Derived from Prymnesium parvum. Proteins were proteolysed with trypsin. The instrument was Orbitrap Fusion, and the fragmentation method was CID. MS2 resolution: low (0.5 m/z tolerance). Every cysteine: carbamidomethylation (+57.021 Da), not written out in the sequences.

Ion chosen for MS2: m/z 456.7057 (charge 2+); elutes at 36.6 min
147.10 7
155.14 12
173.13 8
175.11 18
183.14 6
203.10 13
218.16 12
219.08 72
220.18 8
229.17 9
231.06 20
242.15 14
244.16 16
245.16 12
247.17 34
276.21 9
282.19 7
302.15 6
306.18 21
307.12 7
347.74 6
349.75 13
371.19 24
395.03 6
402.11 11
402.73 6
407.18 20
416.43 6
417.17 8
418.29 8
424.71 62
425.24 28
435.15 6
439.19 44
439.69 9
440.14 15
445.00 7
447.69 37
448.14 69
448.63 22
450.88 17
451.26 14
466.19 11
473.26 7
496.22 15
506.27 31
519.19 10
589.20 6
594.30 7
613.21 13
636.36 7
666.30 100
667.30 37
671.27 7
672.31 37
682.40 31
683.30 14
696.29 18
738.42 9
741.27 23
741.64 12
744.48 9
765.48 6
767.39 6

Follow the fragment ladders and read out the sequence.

The precursor at m/z 456.7057 with charge 2+ has a neutral mass of 911.397 Da.

Start at 19.018 (water plus a proton) and follow the y series from the C-terminus:
y1 175.11: +156.09 = R
y2 306.18: +131.07 = M
y4 506.27: +200.09 = a gap that could be A + E, or L/I + S, or T + V
y5 666.30: +160.03 = C(+57.02)
y6 765.48: +99.18 = V
Last y -> MH+ (whole peptide): 146.92 = maybe F, or M(+15.99)

b-ion ladder, read starting at the N-terminus, from a single proton (1.007):
b2 247.17: +246.16 = a gap that could be D + M, or F + V, or M(+15.99) + V
b3 407.18: +160.01 = C(+57.02)
b? 738.42: +331.24 = residues not identified by this step
Remainder from the last b ion to MH+ minus water: 155.97 = R

From these steps alone: [gap 146.92]VC[gap 200.09]MR.

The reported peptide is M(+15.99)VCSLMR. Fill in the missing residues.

146.92 = M(+15.99) (calculated 147.035)
200.09 = SL (calculated 200.116)
Total: 911.403 Da calculated, 911.397 Da from the precursor.

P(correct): 95%
Peaks accounted for:
m/z 175.11: y1+
m/z 219.08: a2+
m/z 229.17: b2-H2O+
m/z 247.17: b2+
m/z 306.18: y2+
m/z 407.18: b3+
m/z 448.14: parent-H2O++
m/z 466.19: a4+
m/z 506.27: y4+
m/z 589.20: b5-H2O+
m/z 666.30: y5+
m/z 667.30: y5+ 13C
m/z 738.42: b6+
m/z 765.48: y6+